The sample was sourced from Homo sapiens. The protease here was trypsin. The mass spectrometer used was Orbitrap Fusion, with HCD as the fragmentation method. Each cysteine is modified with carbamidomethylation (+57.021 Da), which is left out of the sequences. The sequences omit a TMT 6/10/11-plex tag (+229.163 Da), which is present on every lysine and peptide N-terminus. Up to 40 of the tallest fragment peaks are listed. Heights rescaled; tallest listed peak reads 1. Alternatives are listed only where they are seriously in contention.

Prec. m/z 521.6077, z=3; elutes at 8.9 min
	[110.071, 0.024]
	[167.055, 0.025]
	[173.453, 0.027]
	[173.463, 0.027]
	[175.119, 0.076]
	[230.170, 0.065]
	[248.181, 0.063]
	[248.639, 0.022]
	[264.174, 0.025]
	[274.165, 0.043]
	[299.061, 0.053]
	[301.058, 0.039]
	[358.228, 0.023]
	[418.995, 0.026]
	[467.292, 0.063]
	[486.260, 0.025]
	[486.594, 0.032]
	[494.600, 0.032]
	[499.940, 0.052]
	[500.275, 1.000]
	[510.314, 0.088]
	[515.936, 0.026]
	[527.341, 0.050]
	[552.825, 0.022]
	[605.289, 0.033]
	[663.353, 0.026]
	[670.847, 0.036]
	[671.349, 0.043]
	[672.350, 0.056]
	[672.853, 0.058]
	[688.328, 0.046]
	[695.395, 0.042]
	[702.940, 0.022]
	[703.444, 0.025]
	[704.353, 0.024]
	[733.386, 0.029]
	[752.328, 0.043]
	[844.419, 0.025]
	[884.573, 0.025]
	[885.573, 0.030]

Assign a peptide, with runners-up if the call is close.
  QCSM(ox)VGQPVRR (high)

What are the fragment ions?
y1	175.12
y4	527.34
y4++	264.17
b1	358.23
b3	605.29
b4	752.33
y4-NH3	510.31
y6-NH3	695.40
b4-CH4SO	688.33
b6-CH4SO	844.42
parent-CH4SO+++	500.28
parent-NH3+++	515.94
cleaved tag	230.17

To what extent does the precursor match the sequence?
Since the calculated m/z is 521.6079, the error works out to -0.5 ppm.

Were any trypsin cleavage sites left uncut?
After R10; 1 in total.